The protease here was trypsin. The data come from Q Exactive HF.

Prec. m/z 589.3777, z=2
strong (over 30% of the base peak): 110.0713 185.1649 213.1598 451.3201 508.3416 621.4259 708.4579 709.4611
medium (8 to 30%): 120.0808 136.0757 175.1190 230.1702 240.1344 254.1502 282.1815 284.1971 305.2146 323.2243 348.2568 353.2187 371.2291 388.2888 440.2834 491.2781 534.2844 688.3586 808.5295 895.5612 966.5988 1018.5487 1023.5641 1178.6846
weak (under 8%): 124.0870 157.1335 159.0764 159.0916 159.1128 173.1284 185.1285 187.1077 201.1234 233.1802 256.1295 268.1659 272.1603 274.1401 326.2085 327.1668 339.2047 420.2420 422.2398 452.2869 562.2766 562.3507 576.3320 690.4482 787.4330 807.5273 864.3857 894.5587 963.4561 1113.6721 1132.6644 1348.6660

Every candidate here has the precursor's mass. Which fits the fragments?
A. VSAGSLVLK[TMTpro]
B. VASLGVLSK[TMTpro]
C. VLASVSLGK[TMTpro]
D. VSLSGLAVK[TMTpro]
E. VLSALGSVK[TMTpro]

It is C, VLASVSLGK[TMTpro]. Matched b and y ions per candidate: 2 for A, 3 for B, 9 for C, 3 for D and 4 for E.

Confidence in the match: 0.99
Identified fragments:
157.1335 LA-CO internal
159.0764 AS internal
159.1128 SV-CO internal
173.1284 SL-CO internal
185.1285 LA internal
185.1649 a2
187.1077 SV internal
201.1234 SL internal
213.1598 b2
254.1502 LAS-H2O internal
256.1295 SVS-H2O internal
272.1603 LAS internal
274.1401 SVS internal
284.1971 b3
305.2146 tag ion
353.2187 b4-H2O
371.2291 b4
451.3201 y1
452.2869 b5-H2O
508.3416 y2
621.4259 y3
690.4482 y4-H2O
708.4579 y4
807.5273 y5
894.5587 y6